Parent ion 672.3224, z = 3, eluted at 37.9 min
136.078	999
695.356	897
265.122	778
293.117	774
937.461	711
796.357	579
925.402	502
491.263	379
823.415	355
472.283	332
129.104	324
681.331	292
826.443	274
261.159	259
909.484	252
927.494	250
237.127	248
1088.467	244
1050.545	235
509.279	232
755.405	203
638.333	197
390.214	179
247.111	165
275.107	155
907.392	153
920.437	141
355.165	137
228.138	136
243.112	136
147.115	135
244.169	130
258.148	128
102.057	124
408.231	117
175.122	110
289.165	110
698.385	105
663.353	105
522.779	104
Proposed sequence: KETLPEGATYEDGDTFNK (near certain, 99%)
Elemental formula: C87H131N21O34; Precursor error: +14.2 ppm; Bond coverage: 13 of 17; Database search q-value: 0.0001; Source protein: P-type Ca(2+) transporter (RAK27_13130, A0AAW9K151); Protein positions: 164-181; Organism: Carnobacterium maltaromaticum; Neutral mass: 2013.945 Da; Residues whose order the peaks leave open: K1-E2, T3-L4, P5-E6, G13-D14
Fragment annotation: 102.057 is imm E | 129.104 is y1-H2O | 136.078 is imm Y | 147.115 is y1 | 237.127 is internal TY-CO | 247.111 is internal TY-H2O | 258.148 is b2 | 261.159 is y2 | 265.122 is internal TY | 275.107 is internal YE-H2O | 293.117 is internal YE | 355.165 is internal PEGA | 408.231 is y3 | 472.283 is b4 | 491.263 is y4-H2O | 509.279 is y4 | 681.331 is y6 | 698.385 is b6 | 755.405 is b7 | 796.357 is y7 | 826.443 is b8 | 907.392 is y8-H2O | 909.484 is b9-H2O | 925.402 is y8 | 927.494 is b9 | 1088.467 is y9

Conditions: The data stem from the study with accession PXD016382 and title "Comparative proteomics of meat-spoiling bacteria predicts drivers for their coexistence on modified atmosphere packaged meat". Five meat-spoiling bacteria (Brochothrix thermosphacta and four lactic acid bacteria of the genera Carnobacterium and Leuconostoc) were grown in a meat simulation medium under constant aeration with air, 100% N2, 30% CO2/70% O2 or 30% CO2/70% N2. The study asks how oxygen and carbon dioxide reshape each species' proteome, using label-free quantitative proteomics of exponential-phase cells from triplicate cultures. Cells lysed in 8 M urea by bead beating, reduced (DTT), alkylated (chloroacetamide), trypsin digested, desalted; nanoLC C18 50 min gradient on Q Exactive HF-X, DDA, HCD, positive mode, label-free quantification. Experimental condition: material: bacterial cells; medium: meat simulation medium; time: exponential growth phase. The digesting enzyme was trypsin. Run on Q Exactive HF-X, fragmented with HCD.